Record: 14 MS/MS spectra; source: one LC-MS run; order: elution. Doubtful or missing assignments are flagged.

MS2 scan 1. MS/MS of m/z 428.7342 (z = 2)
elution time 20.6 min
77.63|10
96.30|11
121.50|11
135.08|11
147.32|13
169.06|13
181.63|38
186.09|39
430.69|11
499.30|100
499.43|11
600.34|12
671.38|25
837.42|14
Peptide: ANATPGLGR (fairly confident, 85%)
PTMs: none
Molecular formula: C35H61N13O12
Precursor mass error: -2.8 ppm
Cleavages seen: 3 of 8
Specificity: one end was not made by the enzyme
Annotation: {"499.30": "y5", "186.09": "b2", "671.38": "y7", "169.06": "b2-NH3", "600.34": "y6"}

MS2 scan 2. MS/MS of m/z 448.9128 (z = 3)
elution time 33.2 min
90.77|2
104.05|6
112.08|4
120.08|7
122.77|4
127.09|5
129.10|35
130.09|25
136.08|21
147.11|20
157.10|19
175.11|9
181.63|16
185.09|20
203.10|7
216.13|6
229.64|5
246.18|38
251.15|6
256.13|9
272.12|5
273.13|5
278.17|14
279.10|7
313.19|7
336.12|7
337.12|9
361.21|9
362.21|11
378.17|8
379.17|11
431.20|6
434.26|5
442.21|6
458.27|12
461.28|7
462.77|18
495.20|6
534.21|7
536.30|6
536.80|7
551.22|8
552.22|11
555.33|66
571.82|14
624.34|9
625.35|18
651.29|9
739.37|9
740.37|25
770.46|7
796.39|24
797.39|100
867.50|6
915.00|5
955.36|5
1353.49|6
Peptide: TTAFGPSKPPVSR (confident, 99%)
PTMs: none
Molecular formula: C60H97N17O18
Precursor mass error: -2.4 ppm
Cleavages seen: 7 of 12
Specificity: one end was not made by the enzyme
Annotation: {"555.33": "y5", "185.09": "b2-H2O", "462.77": "y9^2+", "571.82": "y11^2+", "278.17": "y5^2+", "458.27": "y4", "175.11": "a2", "256.13": "b3-H2O", "120.08": "immonium F", "313.19": "internal PSK", "536.80": "y10^2+ isotope", "203.10": "b2", "770.46": "y7", "536.30": "y10^2+", "867.50": "y8", "434.26": "y8^2+", "229.64": "y4^2+"}

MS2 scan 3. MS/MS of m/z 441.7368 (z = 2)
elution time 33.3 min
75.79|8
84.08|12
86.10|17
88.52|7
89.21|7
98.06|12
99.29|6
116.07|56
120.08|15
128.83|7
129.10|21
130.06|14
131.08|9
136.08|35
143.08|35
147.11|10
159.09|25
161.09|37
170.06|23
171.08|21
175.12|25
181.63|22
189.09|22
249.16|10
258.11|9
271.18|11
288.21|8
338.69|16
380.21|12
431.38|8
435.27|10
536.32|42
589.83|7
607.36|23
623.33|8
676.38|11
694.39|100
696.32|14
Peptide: STSATFLR (confident, 99%)
PTMs: none
Molecular formula: C38H63N11O13
Precursor mass error: -1.8 ppm
Cleavages seen: 6 of 7
Specificity: one end was not made by the enzyme
Annotation: {"694.39": "y6", "536.32": "y4", "161.09": "a2", "175.12": "y1", "607.36": "y5", "189.09": "b2", "171.08": "b2-H2O", "86.10": "immonium L/I", "338.69": "y6-H2O^2+", "120.08": "immonium F", "676.38": "y6-H2O", "271.18": "y2-NH3", "435.27": "y3", "258.11": "b3-H2O", "288.21": "y2"}

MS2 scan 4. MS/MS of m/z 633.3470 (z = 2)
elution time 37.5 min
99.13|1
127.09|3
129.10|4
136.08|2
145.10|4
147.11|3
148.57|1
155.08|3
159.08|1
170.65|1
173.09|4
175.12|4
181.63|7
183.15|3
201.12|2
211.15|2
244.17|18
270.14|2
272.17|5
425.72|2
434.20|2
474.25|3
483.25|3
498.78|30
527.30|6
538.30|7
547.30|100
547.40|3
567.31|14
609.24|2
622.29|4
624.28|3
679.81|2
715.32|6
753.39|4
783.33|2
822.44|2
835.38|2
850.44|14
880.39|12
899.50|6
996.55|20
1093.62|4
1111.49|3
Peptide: TAPPGFKPPEPK (confident, 99%)
PTMs: none
Molecular formula: C60H92N14O16
Precursor mass error: -1.7 ppm
Cleavages seen: 6 of 11
Specificity: one end was not made by the enzyme
Annotation: {"547.30": "y10^2+", "498.78": "y9^2+", "996.55": "y9", "244.17": "y2", "567.31": "y5", "538.30": "y10-H2O^2+", "527.30": "internal PPGFK", "899.50": "y8", "129.10": "y1-H2O", "145.10": "a2", "173.09": "b2", "155.08": "b2-H2O", "147.11": "y1", "270.14": "b3"}

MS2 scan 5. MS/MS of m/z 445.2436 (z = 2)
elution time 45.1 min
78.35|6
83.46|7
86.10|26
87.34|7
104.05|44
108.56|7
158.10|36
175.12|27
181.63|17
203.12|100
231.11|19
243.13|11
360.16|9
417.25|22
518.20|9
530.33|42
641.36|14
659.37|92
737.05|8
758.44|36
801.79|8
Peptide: MVEELLR (fairly confident, 95%)
PTMs: none
Molecular formula: C38H68N10O12S
Precursor mass error: -1.4 ppm
Cleavages seen: 4 of 6
Specificity: one end was not made by the enzyme
Annotation: {"203.12": "a2", "659.37": "y5", "104.05": "immonium M", "530.33": "y4", "758.44": "y6", "175.12": "y1", "86.10": "immonium L/I", "231.11": "b2", "641.36": "y5-H2O", "243.13": "internal EL", "360.16": "b3"}

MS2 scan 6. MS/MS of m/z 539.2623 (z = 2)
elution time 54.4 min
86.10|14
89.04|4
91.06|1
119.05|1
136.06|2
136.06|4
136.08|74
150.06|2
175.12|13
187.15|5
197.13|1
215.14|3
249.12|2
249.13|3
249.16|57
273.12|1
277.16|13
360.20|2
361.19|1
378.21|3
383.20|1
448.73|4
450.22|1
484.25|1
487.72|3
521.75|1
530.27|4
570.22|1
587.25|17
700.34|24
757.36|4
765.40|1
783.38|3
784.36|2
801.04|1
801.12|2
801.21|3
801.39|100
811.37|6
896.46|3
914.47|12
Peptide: YLTLD(-h2o)EADR (tentative, 60%); else YLTLDE(-h2o)ADR (doubtful, 30%)
The doubt is over which residue is modified.
Annotation (first sequence): {"801.39": "y7", "136.08": "immonium Y", "249.16": "a2", "700.34": "y6", "587.25": "y5", "86.10": "immonium L/I", "175.12": "y1", "277.16": "b2", "914.47": "y8", "187.15": "internal LT-CO", "448.73": "y8-H2O^2+", "530.27": "p-H2O^2+", "896.46": "y8-H2O", "378.21": "b3", "215.14": "internal LT", "783.38": "y7-H2O", "784.36": "y7-NH3", "360.20": "b3-H2O", "273.12": "y2-NH3", "361.19": "y3", "570.22": "y5-NH3", "197.13": "internal LT-H2O"}

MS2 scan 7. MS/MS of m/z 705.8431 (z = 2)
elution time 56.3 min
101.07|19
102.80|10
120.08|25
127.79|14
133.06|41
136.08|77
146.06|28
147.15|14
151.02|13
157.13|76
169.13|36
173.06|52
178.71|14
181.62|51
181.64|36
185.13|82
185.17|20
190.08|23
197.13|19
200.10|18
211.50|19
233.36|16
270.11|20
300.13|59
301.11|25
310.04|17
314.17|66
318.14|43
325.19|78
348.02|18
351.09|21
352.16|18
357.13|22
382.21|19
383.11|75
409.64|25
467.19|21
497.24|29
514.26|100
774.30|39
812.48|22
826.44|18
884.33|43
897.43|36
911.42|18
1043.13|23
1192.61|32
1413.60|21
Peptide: AIEVSGPDGAPVQGN (confident, 99%)
PTMs: none
Molecular formula: C59H95N17O23
Precursor mass error: -5.0 ppm
Cleavages seen: 7 of 14
Specificity: one end was not made by the enzyme
Annotation: {"514.26": "y5", "185.13": "b2", "325.19": "internal PVQ", "157.13": "a2", "314.17": "b3", "300.13": "y3-H2O", "173.06": "y2-NH3", "318.14": "y3", "133.06": "y1", "897.43": "b10", "497.24": "y5-NH3", "301.11": "y3-NH3", "190.08": "y2", "101.07": "immonium Q", "382.21": "internal PVQG", "911.42": "y10"}

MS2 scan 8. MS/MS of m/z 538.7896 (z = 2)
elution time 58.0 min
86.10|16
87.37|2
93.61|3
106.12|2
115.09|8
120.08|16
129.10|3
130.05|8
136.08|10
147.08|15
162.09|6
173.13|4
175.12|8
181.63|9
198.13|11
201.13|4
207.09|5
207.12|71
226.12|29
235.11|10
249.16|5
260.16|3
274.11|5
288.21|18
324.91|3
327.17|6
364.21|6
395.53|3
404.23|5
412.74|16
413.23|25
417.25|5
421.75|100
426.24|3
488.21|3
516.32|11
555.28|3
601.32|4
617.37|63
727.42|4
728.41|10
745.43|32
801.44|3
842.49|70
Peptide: SFPQTVELR (confident, 99%)
PTMs: none
Molecular formula: C48H77N13O15
Precursor mass error: -1.4 ppm
Cleavages seen: 7 of 8
Specificity: one end was not made by the enzyme
Annotation: {"421.75": "y7^2+", "207.12": "a2", "842.49": "y7", "617.37": "y5", "745.43": "y6", "226.12": "internal PQ", "413.23": "y7-NH3^2+", "288.21": "y2", "412.74": "y7-H2O^2+", "120.08": "immonium F", "86.10": "immonium L/I", "198.13": "internal PQ-CO", "516.32": "y4", "235.11": "b2", "728.41": "y6-NH3", "175.12": "y1", "327.17": "internal PQT", "364.21": "y6-H2O^2+", "417.25": "y3", "727.42": "y6-H2O", "173.13": "internal TV-CO", "201.13": "internal TV"}

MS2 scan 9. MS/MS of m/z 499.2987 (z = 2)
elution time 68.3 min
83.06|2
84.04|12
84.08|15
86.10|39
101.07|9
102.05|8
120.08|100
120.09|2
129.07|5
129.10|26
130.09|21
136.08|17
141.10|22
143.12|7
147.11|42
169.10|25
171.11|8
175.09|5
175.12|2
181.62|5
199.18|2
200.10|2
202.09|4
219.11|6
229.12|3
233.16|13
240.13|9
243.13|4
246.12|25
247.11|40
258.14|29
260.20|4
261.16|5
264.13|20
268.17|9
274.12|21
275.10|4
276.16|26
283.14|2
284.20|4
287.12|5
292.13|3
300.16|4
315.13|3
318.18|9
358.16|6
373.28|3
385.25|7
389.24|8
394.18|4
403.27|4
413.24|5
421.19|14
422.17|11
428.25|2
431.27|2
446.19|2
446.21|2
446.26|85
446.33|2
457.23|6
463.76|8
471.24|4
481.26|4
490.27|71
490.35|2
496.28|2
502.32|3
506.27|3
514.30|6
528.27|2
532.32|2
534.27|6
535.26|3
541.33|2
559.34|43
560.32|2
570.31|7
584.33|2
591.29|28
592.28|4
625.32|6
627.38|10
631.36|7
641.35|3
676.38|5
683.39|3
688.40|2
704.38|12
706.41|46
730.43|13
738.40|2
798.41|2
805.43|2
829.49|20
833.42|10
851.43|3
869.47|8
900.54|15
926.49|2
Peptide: PAVVEELIK (confident, 99%)
PTMs: none
Molecular formula: C46H80N10O14
Precursor mass error: -2.7 ppm
Cleavages seen: 8 of 8
Annotation: {"147.11": "y1", "86.10": "immonium L/I", "129.10": "y1-H2O", "169.10": "b2", "141.10": "a2", "130.09": "y1-NH3", "900.54": "y8", "84.08": "immonium K-NH3", "730.43": "y6", "84.04": "immonium E-H2O", "268.17": "b3", "102.05": "immonium E", "631.36": "y5", "625.32": "b6", "260.20": "y2", "502.32": "y4", "373.28": "y3", "738.40": "b7", "496.28": "b5"}

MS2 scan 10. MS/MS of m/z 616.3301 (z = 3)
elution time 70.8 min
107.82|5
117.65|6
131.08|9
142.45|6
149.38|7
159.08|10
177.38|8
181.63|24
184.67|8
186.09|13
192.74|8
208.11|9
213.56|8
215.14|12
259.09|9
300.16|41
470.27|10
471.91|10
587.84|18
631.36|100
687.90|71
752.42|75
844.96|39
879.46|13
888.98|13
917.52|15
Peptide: ASGQEISTRPFQLVTGR (fairly confident, 90%)
PTMs: none
Molecular formula: C79H131N25O26
Precursor mass error: -0.7 ppm
Cleavages seen: 6 of 16
Specificity: one end was not made by the enzyme
Annotation: {"631.36": "y11^2+", "752.42": "y13^2+", "687.90": "y12^2+", "844.96": "y15^2+", "587.84": "y10^2+", "917.52": "y8", "186.09": "internal GQ", "879.46": "y16-H2O^2+", "159.08": "b2", "131.08": "a2"}

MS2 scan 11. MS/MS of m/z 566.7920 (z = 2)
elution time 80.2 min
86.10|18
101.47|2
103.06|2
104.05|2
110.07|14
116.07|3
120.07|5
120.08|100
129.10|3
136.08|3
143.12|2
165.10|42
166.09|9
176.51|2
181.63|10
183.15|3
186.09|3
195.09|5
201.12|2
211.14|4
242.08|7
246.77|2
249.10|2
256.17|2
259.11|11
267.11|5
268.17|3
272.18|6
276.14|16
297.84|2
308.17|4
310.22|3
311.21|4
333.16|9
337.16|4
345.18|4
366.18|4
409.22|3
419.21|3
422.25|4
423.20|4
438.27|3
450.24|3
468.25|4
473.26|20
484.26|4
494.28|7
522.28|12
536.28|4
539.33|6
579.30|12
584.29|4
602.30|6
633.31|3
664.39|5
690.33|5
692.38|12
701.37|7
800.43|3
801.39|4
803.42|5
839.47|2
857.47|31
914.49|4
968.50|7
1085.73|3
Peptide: FQGVVEHGLF (confident, 99%)
PTMs: none
Molecular formula: C54H77N13O14
Precursor mass error: -1.6 ppm
Cleavages seen: 6 of 9
Specificity: one end was not made by the enzyme
Annotation: {"120.08": "immonium F", "857.47": "y8", "473.26": "y4", "86.10": "immonium L/I", "276.14": "b2", "110.07": "immonium H", "259.11": "b2-NH3", "333.16": "b3", "166.09": "y1", "968.50": "y9-NH3", "701.37": "y6", "602.30": "y5", "195.09": "internal HG", "267.11": "internal EH", "308.17": "internal HGL", "484.26": "b9^2+", "366.18": "internal VEH", "423.20": "internal VEHG", "584.29": "y5-H2O", "186.09": "internal QG", "419.21": "b8-NH3^2+", "800.43": "y7", "256.17": "internal GVV", "249.10": "internal EH-H2O"}

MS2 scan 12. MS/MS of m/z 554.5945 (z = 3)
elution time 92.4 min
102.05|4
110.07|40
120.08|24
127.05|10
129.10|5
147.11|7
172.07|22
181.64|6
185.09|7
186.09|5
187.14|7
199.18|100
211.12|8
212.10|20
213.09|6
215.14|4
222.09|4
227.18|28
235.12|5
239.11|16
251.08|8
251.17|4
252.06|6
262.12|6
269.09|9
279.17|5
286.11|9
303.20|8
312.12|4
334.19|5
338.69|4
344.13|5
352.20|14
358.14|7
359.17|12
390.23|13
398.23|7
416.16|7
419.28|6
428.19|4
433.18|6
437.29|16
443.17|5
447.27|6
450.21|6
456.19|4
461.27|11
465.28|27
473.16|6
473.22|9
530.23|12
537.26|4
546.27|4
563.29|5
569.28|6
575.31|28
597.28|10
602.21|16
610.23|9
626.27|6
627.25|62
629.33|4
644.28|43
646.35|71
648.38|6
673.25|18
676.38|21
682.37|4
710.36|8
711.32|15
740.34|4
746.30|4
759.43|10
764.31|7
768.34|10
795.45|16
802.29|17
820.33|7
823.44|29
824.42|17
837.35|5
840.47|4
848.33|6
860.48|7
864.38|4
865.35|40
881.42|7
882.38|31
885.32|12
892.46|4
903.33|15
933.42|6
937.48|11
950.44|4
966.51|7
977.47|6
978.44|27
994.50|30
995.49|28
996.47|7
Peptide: DPMEEAETIANASGVK (confident, 99%)
PTMs: none
Molecular formula: C68H112N18O28S
Precursor mass error: +0.2 ppm
Cleavages seen: 12 of 15
Specificity: one end was not made by the enzyme
Annotation: {"646.35": "y7", "575.31": "y6", "673.25": "b6", "802.29": "b7", "602.21": "b5", "903.33": "b8", "390.23": "y4", "885.32": "b8-H2O", "461.27": "y5", "759.43": "y8", "303.20": "y3", "860.48": "y9", "185.09": "a2", "147.11": "y1", "213.09": "b2", "129.10": "y1-H2O", "344.13": "b3", "629.33": "y7-NH3", "102.05": "immonium E"}

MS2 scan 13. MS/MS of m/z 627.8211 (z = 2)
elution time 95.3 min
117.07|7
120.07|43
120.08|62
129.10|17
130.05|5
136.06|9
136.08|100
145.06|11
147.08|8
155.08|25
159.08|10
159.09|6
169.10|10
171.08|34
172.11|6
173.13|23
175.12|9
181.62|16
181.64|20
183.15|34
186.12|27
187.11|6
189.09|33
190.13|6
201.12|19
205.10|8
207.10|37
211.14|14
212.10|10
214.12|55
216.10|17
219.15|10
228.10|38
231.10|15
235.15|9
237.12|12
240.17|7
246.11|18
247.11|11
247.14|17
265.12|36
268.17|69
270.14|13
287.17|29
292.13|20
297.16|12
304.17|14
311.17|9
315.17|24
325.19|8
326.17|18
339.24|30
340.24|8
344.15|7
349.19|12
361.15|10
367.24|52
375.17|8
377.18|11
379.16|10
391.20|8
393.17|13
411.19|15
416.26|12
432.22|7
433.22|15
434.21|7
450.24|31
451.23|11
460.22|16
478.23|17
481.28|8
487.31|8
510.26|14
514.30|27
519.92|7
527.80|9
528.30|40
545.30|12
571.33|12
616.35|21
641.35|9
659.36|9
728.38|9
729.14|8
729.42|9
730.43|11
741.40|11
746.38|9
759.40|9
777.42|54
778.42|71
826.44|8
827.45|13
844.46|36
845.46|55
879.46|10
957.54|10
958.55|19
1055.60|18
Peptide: GGVYTPGIVFGST (confident, 99%)
PTMs: none
Molecular formula: C58H87N13O18
Precursor mass error: -1.2 ppm
Cleavages seen: 7 of 12
Specificity: one end was not made by the enzyme
Annotation: {"136.08": "immonium Y", "268.17": "internal PGI", "120.08": "immonium F", "214.12": "b3", "777.42": "y8", "367.24": "internal PGIV", "120.07": "y1", "207.10": "y2", "844.46": "b9", "189.09": "y2-H2O", "450.24": "a5", "186.12": "a3", "514.30": "internal PGIVF", "292.13": "internal FGS", "246.11": "y3-H2O", "478.23": "b5", "460.22": "b5-H2O", "411.19": "y4", "304.17": "internal VFG", "510.26": "y5", "393.17": "y4-H2O", "349.19": "a4", "571.33": "internal PGIVFG", "377.18": "b4", "759.40": "y8-H2O", "391.20": "internal VFGS", "826.44": "b9-H2O"}

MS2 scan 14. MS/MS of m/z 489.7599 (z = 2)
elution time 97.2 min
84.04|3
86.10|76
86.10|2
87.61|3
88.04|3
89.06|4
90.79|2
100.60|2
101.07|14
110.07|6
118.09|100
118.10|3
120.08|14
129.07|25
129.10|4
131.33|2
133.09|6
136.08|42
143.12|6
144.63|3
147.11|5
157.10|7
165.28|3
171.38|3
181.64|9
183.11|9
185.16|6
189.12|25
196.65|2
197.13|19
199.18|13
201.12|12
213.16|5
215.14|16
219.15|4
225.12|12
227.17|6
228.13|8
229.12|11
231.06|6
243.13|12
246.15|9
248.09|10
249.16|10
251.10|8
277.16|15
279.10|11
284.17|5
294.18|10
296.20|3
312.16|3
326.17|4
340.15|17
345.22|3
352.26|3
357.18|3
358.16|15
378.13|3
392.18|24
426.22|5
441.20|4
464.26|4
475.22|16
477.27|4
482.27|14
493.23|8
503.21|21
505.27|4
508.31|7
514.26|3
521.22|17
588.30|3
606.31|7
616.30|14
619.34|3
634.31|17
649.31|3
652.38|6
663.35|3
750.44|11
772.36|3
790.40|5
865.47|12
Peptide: ELDYLVGAV (confident, 99%)
PTMs: none
Molecular formula: C45H71N9O15
Precursor mass error: -1.8 ppm
Cleavages seen: 7 of 8
Specificity: one end was not made by the enzyme
Annotation: {"118.09": "y1", "86.10": "immonium L/I", "136.08": "immonium Y", "129.07": "internal GA", "189.12": "y2", "392.18": "internal LDY", "503.21": "b4-H2O", "634.31": "b5", "340.15": "b3-H2O", "521.22": "b4", "215.14": "a2", "277.16": "internal YL", "358.16": "b3", "101.07": "internal GA-CO", "616.30": "b5-H2O", "243.13": "b2", "225.12": "b2-H2O", "201.12": "internal LD-CO", "229.12": "internal LD", "279.10": "internal DY", "249.16": "internal YL-CO", "246.15": "y3", "493.23": "a4", "251.10": "internal DY-CO", "228.13": "y3-H2O", "157.10": "internal VG", "606.31": "a5", "185.16": "internal LV-CO", "790.40": "b7", "213.16": "internal LV", "129.10": "internal VG-CO", "505.27": "internal LDYL", "345.22": "y4", "84.04": "immonium E-H2O", "88.04": "immonium D"}

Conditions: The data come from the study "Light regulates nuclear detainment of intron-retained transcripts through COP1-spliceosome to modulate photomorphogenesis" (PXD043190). The sample was sourced from Arabidopsis thaliana. Digested with trypsin. Instrument: Orbitrap Fusion (fragmentation by HCD).